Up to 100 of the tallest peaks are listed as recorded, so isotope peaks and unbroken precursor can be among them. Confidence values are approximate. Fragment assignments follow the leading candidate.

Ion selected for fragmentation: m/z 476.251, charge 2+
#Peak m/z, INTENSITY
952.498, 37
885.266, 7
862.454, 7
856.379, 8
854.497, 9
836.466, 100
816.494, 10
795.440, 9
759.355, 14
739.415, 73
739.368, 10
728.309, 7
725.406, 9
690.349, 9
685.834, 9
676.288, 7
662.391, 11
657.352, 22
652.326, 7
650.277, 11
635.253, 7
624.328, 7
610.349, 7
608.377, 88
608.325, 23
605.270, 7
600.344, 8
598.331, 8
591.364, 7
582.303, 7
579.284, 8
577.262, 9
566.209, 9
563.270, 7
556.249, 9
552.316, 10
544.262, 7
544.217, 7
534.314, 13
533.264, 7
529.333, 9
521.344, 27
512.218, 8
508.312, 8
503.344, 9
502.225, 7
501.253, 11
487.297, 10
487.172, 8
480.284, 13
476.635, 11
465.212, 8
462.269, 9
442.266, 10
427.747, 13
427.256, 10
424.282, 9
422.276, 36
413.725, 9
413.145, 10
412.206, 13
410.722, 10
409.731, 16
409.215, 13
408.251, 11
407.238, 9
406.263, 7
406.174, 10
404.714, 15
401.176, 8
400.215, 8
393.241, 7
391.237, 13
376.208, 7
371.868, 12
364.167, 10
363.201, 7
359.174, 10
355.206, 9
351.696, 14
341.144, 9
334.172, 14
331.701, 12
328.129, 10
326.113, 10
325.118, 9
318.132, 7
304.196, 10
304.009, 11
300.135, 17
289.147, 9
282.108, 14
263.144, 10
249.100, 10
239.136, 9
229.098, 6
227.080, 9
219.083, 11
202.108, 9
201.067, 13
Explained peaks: 422.276 y3 | 521.344 y4 | 608.377 y5 | 739.415 y6 | 836.466 y7 | 409.731 y7-H2O²⁺ | 326.113 b3-H2O | 413.145 b4-H2O | 512.218 b5-H2O | 462.269 int. SVFK
Ranking: {"DPMSVFKK": "99%"}
Modifications: none
Share of listed intensity explained: 29%
Bond coverage: 5 of 7
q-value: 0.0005
Protein's organism: Caulobacter vibrioides
Observed mass: 950.487 Da
Order not shown by the fragments: F6-K8

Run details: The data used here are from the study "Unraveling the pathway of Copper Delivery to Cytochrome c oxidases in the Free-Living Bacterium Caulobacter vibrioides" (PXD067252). Source organism: Caulobacter vibrioides NA1000. Sample conditions: strain: NA1000; material: whole cells. The sample was digested using trypsin. The instrument was timsTOF Pro.